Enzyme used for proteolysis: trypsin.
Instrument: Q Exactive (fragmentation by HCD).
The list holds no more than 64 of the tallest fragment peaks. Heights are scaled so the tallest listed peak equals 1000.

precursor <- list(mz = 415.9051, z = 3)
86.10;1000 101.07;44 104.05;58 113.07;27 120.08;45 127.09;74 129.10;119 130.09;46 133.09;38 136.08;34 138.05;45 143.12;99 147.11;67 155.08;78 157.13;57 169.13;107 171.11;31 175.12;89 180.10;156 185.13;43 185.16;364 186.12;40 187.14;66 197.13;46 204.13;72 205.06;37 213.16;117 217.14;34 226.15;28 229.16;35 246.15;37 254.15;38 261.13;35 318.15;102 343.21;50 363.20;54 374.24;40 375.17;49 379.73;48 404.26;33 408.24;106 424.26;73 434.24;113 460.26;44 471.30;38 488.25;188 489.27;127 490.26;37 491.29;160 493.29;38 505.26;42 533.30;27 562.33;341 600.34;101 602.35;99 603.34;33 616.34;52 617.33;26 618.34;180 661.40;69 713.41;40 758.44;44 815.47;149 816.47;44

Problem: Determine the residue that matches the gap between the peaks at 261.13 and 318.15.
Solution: The spacing of 57.02 matches glycine (G), whose residue mass is 57.02.

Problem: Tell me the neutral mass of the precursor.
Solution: 1244.693 Da, found by subtracting 1.00728 from the m/z and multiplying the difference by 3.

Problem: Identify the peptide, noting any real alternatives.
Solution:
1. IM[Oxidation]GIGPVASTRK (0.99)

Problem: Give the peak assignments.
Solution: y1 147.11, y3 404.26, y4 491.29, y4²⁺ 246.15, y5 562.33, y6 661.40, y7 758.44, y7²⁺ 379.73, y8 815.47, y8²⁺ 408.24, y10²⁺ 493.29, b2 261.13, b3 318.15, b5 488.25, y1-H2O 129.10, y1-NH3 130.09, b2-CH4SO 197.13, b3-CH4SO 254.15, b5-CH4SO 424.26, a5 460.26, int GP-CO 127.09, int GI-CO 143.12, int GP 155.08, int GI 171.11, int M[Oxidation]G 205.06, int M[Oxidation]GIG 375.17, imm. L/I 86.10, imm. M 104.05

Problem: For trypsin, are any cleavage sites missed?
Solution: 1, on the C-terminal side of R11.

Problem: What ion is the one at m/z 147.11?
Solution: m/z 147.11 is y1: the last residue (K), charge 1+.